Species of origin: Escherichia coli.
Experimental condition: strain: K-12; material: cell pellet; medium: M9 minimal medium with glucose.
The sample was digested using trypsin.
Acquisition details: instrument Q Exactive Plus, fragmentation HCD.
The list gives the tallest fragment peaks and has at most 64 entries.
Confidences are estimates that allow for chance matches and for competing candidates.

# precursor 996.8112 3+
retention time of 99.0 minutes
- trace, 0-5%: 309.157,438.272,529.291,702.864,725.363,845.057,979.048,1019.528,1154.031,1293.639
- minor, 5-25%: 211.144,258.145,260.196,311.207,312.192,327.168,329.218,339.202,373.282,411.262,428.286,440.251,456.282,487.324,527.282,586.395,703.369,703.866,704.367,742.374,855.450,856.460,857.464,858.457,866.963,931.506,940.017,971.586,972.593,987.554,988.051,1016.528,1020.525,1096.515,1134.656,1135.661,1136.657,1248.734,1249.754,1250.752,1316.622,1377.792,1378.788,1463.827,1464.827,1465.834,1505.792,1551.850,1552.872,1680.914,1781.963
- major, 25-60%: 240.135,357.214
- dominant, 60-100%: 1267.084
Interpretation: GSLVVPEDYAYQLYVC(+57.02)DESGMPALRR
How sure: 0.60
Competing matches: -
Observed mass: 2987.412 Da
What each peak is: [(240.135, "b3-H2O"), (258.145, "b3"), (329.218, "a4"), (339.202, "b4-H2O"), (357.214, "b4"), (428.286, "a5"), (438.272, "b5-H2O"), (456.282, "b5"), (1016.528, "y9"), (1096.515, "y18++"), (1154.031, "y19++"), (1267.084, "y21++"), (1316.622, "y22++")]